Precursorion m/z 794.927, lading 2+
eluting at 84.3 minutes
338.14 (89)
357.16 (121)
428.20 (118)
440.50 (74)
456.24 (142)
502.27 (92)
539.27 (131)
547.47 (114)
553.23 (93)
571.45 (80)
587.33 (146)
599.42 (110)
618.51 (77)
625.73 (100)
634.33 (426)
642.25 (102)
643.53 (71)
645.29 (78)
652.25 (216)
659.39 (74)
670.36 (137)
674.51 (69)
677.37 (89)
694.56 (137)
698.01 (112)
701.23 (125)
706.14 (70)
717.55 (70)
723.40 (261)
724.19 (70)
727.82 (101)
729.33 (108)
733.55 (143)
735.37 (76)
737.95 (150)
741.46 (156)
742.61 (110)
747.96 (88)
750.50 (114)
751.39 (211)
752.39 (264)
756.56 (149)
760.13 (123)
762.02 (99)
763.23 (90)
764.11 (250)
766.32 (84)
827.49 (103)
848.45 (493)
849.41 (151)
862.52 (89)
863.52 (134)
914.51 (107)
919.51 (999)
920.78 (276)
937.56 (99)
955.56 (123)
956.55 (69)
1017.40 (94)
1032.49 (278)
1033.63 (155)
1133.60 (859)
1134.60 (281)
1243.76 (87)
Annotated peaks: 634.33 is y6 | 733.55 is y7 | 848.45 is y8 | 919.51 is y9 | 1032.49 is y10 | 1133.60 is y11 | 456.24 is b5 | 670.36 is b7 | 741.46 is b8 | 955.56 is b10 | 643.53 is y13-H2O 2+ | 539.27 is b6-H2O | 723.40 is b8-H2O | 937.56 is b10-H2O | 428.20 is a5 or y4-H2O | 849.41 is y8 isotope | 956.55 is b10 isotope | 1033.63 is y10 isotope | 1134.60 is y11 isotope
First choice: AVDGITLADVSTVAEK
Est. probability: 99%
PTMs: none
Chemical formula: C68H117N17O26
Cleavages seen: 6 of 15
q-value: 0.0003
Residues whose order the peaks leave open: A1-I5, S11-K16

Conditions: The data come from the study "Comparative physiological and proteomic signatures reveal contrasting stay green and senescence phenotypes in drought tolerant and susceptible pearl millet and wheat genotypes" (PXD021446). The study covers Triticum aestivum and [Pennisetum] glaucum subsp. monodii. Conditions of this sample: extract: total protein, SDS-PAGE pre-fractionated, in-gel tryptic digest. Protein digestion was performed with trypsin. Spectra were acquired by CID fragmentation; the instrument was LTQ Orbitrap Elite. MS2 resolution: low (0.5 m/z tolerance).